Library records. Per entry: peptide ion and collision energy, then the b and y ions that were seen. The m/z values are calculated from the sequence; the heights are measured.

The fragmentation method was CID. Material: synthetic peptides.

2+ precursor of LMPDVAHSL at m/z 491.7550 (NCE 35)
[369.693, 100] = y7²⁺
[738.378, 83] = y7
[245.132, 23] = b2
[427.230, 2] = y4
[426.208, 2] = b8²⁺
[435.213, 2] = y8²⁺
[526.298, 1] = y5
[556.280, 1] = b5
[641.325, 1] = y6
[356.193, 1] = y3
[219.134, 1] = y2
[627.317, 1] = b6
[851.408, 1] = b8
[764.376, 1] = b7
[457.212, 1] = b4
[869.419, 1] = y8
[342.185, 1] = b3
[214.119, 1] = y4²⁺
[321.166, 1] = y6²⁺

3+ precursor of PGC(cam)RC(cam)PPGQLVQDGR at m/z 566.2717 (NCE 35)
[733.337, 100] = b13²⁺
[505.718, 51] = b9²⁺
[232.140, 43] = y2
[574.294, 37] = y5
[687.378, 36] = y6
[475.226, 35] = y4
[611.795, 26] = b11²⁺
[800.378, 19] = y14²⁺
[771.867, 16] = y13²⁺
[533.786, 12] = y10²⁺
[364.652, 12] = b6²⁺
[631.244, 10] = b5
[872.458, 10] = y8
[675.824, 9] = b12²⁺
[441.689, 9] = b8²⁺
[347.167, 7] = y3
[815.437, 7] = y7
[471.213, 7] = b4
[413.178, 7] = b7²⁺
[969.511, 6] = y9
[882.371, 6] = b8
[728.297, 6] = b6
[1010.430, 6] = b9
[485.259, 5] = y9²⁺
[316.126, 4] = b5²⁺
[613.801, 4] = y11²⁺
[691.852, 4] = y12²⁺
[287.651, 4] = y5²⁺
[1123.514, 3] = b10
[344.193, 2] = y6²⁺
[315.112, 2] = b3
[236.110, 2] = b4²⁺
[1066.564, 1] = y10
[761.848, 1] = b14²⁺
[175.119, 1] = y1
[825.349, 1] = b7
[238.117, 1] = y4²⁺
[408.222, 1] = y7²⁺
[1222.582, 1] = b11
[1350.641, 1] = b12
[562.260, 1] = b10²⁺
[174.087, 1] = y3²⁺
[1226.595, 1] = y11

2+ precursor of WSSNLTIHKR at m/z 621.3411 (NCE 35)
[484.785, 100] = y8²⁺
[654.405, 87] = y5
[528.301, 79] = y9²⁺
[968.564, 66] = y8
[440.273, 55] = y3
[1067.563, 47] = b9
[767.489, 38] = y6
[553.357, 35] = y4
[441.269, 32] = y7²⁺
[588.278, 27] = b5
[881.532, 24] = y7
[303.214, 20] = y2
[1055.596, 15] = y9
[939.468, 15] = b8
[534.285, 11] = b9²⁺
[802.409, 8] = b7
[274.119, 8] = b2
[175.119, 7] = y1
[689.325, 6] = b6
[384.248, 5] = y6²⁺
[361.151, 5] = b3
[327.706, 3] = y5²⁺
[470.238, 3] = b8²⁺

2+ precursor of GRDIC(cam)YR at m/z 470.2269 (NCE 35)
[441.716, 100] = y6²⁺
[442.241, 84] = b4
[611.297, 18] = y4
[726.324, 17] = y5
[329.157, 11] = b3
[602.271, 11] = b5
[765.335, 9] = b6
[498.213, 9] = y3
[175.119, 5] = y1
[338.182, 4] = y2
[214.130, 3] = b2
[383.171, 3] = b6²⁺
[882.425, 1] = y6
[301.639, 1] = b5²⁺

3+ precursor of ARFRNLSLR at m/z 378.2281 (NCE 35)
[453.269, 100] = y7²⁺
[488.319, 96] = y4
[175.119, 74] = y1
[266.161, 48] = b4²⁺
[479.783, 46] = b8²⁺
[423.241, 44] = b7²⁺
[288.203, 39] = y2
[323.183, 32] = b5²⁺
[602.362, 27] = y5
[228.146, 18] = b2
[531.315, 11] = b4
[531.320, 11] = y8²⁺
[244.663, 7] = y4²⁺
[301.685, 3] = y5²⁺
[845.474, 2] = b7
[188.111, 2] = b3²⁺
[188.121, 2] = y3²⁺
[375.214, 1] = b3
[375.235, 1] = y3
[379.725, 1] = b6²⁺
[379.735, 1] = y6²⁺
[645.358, 1] = b5
[758.442, 1] = b6
[758.463, 1] = y6
[958.558, 1] = b8

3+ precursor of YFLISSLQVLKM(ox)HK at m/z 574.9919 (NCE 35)
[706.918, 100] = y12²⁺
[650.376, 16] = y11²⁺
[311.139, 15] = b2
[593.834, 11] = y10²⁺
[780.453, 8] = y13²⁺
[424.223, 6] = b3
[550.318, 4] = y9²⁺
[537.307, 3] = b4
[284.172, 3] = y2
[771.455, 2] = y6
[559.302, 2] = y4
[506.802, 2] = y8²⁺
[711.371, 1] = b6
[788.931, 1] = b13²⁺
[386.231, 1] = y6²⁺
[624.339, 1] = b5
[672.386, 1] = y5
[824.455, 1] = b7
[720.402, 1] = b12²⁺
[431.207, 1] = y3
[450.260, 1] = y7²⁺
[280.155, 1] = y4²⁺
[216.107, 1] = y3²⁺
[899.513, 1] = y7
[1051.582, 1] = b9
[952.514, 1] = b8
[1164.666, 1] = b10
[1099.629, 1] = y9
[1012.597, 1] = y8
[1292.761, 1] = b11

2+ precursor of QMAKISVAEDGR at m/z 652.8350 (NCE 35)
[733.348, 100] = y7
[846.432, 64] = y8
[232.140, 51] = y2
[547.247, 29] = y5
[1073.530, 26] = b10
[1045.564, 24] = y10
[523.285, 22] = y10²⁺
[974.527, 19] = y9
[646.315, 17] = y6
[537.268, 15] = b10²⁺
[347.167, 13] = y3
[588.806, 12] = y11²⁺
[331.143, 10] = b3
[572.323, 9] = b5
[476.210, 9] = y4
[487.767, 7] = y9²⁺
[459.238, 7] = b4
[758.423, 6] = b7
[958.503, 5] = b9
[260.106, 5] = b2
[565.779, 3] = b11²⁺
[829.460, 3] = b8
[1130.551, 2] = b11
[330.181, 2] = b6²⁺
[1176.604, 1] = y11
[659.354, 1] = b6
[415.234, 1] = b8²⁺
[367.177, 1] = y7²⁺